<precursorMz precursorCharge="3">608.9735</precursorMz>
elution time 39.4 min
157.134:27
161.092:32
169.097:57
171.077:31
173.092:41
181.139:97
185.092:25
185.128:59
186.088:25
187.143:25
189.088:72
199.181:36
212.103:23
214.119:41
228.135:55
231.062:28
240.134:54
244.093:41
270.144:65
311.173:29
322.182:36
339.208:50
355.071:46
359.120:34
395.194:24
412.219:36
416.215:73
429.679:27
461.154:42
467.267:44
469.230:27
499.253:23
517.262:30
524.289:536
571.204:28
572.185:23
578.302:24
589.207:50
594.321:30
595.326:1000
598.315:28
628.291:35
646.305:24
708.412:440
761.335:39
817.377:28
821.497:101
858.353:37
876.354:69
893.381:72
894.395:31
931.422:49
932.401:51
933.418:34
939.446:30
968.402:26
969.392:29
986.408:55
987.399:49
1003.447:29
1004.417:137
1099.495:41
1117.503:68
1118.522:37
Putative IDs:
#1 TSVQTEDDQLIAGQSAR[Label:13C(6)] (0.99)
Modifications: a heavy SILAC label on R17
Monoisotopic mass: 1823.8957 Da
Share of listed intensity explained: 77%
Cleavages seen: 13 of 16
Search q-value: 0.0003
Precursor neutral mass: 1823.899 Da
Order taken from the database: T1-S2, V3-Q4, S15-A16
Annotated peaks: [(181.139, "y1"), (339.208, "y3"), (467.267, "y4"), (524.289, "y5"), (595.326, "y6"), (708.412, "y7"), (821.497, "y8"), (189.088, "b2"), (416.215, "b4"), (517.262, "b5"), (646.305, "b6"), (761.335, "b7"), (876.354, "b8"), (1004.417, "b9"), (1117.503, "b10"), (322.182, "y3-NH3"), (578.302, "y6-NH3"), (171.077, "b2-H2O"), (270.144, "b3-H2O"), (499.253, "b5-H2O"), (628.291, "b6-H2O"), (858.353, "b8-H2O"), (986.408, "b9-H2O"), (987.399, "b9-NH3"), (1099.495, "b10-H2O"), (161.092, "a2"), (157.134, "internal IA-CO"), (185.128, "internal IA"), (186.088, "internal GQ"), (228.135, "internal VQ"), (231.062, "internal DD"), (244.093, "internal DQ"), (359.120, "internal DDQ"), (461.154, "internal TEDD")]

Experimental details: Organism: Homo sapiens. Recorded for this sample: strain: HAP1; material: cells; dose: 5 µM; time: 4 hours; extract: diGly (ubiquitin remnant) peptide enrichment. The enzyme used for digestion was trypsin. Mass spectrometer Q Exactive Plus, fragmentation HCD.